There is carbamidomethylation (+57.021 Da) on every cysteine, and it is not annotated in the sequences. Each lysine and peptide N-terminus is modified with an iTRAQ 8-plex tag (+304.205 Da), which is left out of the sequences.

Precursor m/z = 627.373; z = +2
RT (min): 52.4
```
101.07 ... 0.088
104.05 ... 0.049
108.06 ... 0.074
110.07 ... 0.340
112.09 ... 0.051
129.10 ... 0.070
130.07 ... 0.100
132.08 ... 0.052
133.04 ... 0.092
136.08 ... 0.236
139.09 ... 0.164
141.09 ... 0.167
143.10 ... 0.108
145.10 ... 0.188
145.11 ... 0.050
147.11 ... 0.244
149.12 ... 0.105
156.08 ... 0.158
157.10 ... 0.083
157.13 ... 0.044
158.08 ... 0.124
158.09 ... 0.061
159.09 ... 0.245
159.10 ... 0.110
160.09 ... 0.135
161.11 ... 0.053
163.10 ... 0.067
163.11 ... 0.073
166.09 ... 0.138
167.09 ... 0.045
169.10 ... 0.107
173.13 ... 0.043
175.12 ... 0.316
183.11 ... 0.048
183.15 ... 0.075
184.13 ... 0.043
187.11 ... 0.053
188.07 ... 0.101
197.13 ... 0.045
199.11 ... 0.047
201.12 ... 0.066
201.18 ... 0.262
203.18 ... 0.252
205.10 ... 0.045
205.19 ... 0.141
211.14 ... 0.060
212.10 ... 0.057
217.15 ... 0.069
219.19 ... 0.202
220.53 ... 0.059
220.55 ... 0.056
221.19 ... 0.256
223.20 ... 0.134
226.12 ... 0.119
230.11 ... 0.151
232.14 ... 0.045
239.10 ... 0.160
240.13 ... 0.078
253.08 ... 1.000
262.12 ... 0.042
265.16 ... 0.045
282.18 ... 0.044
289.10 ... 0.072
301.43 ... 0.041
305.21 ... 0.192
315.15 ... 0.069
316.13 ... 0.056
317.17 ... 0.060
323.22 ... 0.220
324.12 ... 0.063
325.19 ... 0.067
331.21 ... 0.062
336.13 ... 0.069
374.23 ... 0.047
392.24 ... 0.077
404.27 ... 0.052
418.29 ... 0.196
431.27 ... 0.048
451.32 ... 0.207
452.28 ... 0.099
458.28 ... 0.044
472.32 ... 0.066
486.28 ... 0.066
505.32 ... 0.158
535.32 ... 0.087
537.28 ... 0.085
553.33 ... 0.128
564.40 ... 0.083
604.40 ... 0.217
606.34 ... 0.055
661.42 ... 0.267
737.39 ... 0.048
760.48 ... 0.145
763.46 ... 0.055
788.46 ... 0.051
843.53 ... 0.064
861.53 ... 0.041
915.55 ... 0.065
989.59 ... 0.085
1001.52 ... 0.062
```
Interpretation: SLVGVTQVF - 0.90
Chemical formula: C51[13C]7H96N13[15N]O16; Calculated mass: 1252.7334 Da; Backbone bonds with an ion: 8 of 8; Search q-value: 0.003; Protein: Neurabin-1 (C7M84_007088, A0A3R7QCF4); Residues: 788-796; Specificity: one end was not made by the enzyme; Order taken from the database: none
Fragment assignments:
101.07 Q immonium
166.09 y1
265.16 y2
392.24 b1
505.32 b2
604.40 b3
661.42 b4
760.48 b5
843.53 b6-H2O
861.53 b6
989.59 b7

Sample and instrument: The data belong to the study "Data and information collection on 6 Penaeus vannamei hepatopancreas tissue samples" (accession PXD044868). The sample analysed here came from Penaeus vannamei. Recorded for this sample: material: hepatopancreas; treatment: white spot syndrome virus infection; time: 12 h post infection. Digested with trypsin. The mass spectrometer used for acquisition was Q Exactive HF.